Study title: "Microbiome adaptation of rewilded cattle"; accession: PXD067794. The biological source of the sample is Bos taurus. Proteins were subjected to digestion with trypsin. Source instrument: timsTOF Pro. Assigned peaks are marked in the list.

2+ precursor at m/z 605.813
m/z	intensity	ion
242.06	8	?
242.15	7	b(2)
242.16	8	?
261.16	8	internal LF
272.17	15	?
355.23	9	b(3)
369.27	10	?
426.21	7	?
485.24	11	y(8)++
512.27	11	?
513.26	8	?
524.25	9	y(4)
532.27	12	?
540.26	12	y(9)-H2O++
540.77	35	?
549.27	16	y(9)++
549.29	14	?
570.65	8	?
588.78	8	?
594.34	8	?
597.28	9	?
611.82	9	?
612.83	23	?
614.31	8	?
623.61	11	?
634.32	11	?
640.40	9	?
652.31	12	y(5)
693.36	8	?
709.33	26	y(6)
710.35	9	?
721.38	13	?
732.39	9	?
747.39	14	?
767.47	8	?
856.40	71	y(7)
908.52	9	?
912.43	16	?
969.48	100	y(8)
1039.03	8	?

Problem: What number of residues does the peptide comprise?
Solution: 10 residues.

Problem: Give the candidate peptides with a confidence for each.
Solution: LQLFGQDFSR (secure)

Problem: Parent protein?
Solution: Rho GTPase activating protein 45 (ARHGAP45, A0AAA9S2U6), residues 856 to 865.